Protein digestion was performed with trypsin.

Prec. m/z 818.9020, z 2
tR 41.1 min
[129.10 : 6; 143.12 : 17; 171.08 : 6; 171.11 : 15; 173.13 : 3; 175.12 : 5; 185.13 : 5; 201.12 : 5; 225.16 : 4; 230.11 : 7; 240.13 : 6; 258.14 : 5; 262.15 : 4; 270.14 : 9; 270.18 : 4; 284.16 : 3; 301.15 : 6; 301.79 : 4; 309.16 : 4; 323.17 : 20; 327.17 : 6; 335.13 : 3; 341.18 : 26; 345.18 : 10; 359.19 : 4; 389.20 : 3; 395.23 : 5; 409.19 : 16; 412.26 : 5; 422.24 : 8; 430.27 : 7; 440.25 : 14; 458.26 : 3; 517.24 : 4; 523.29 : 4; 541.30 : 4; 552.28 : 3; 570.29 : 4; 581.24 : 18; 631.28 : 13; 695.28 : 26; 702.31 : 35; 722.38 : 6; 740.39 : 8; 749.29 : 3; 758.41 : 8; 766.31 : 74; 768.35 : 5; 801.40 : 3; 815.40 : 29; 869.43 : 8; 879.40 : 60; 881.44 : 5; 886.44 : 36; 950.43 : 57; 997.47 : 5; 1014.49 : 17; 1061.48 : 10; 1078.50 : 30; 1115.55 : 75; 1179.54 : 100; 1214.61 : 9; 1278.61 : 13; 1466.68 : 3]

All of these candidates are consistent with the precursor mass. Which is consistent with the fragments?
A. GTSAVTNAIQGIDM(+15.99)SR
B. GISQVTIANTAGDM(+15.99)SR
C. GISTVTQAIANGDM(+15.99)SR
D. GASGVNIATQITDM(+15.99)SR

Option C. b and y ions with a match: 3 for A, 7 for B, 17 for C and 3 for D.

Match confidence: 0.99
Assignments: 143.12 is a2 | 171.11 is b2 | 173.13 is IS-CO internal | 175.12 is y1 | 185.13 is AI internal | 201.12 is IS internal | 230.11 is TQ internal | 240.13 is b3-H2O | 258.14 is b3 | 262.15 is y2 | 301.15 is TQA internal | 341.18 is b4-H2O | 359.19 is b4 | 409.19 is y3 | 430.27 is a5 | 440.25 is b5-H2O | 458.26 is b5 | 517.24 is y5-CH4SO | 541.30 is b6-H2O | 581.24 is y5 | 631.28 is y6-CH4SO | 695.28 is y6 | 702.31 is y7-CH4SO | 740.39 is b8-H2O | 749.29 is y7-NH3 | 758.41 is b8 | 766.31 is y7 | 815.40 is y8-CH4SO | 879.40 is y8 | 886.44 is y9-CH4SO | 950.43 is y9 | 1014.49 is y10-CH4SO | 1061.48 is y10-NH3 | 1078.50 is y10 | 1115.55 is y11-CH4SO | 1179.54 is y11 | 1214.61 is y12-CH4SO | 1278.61 is y12 | 1466.68 is y14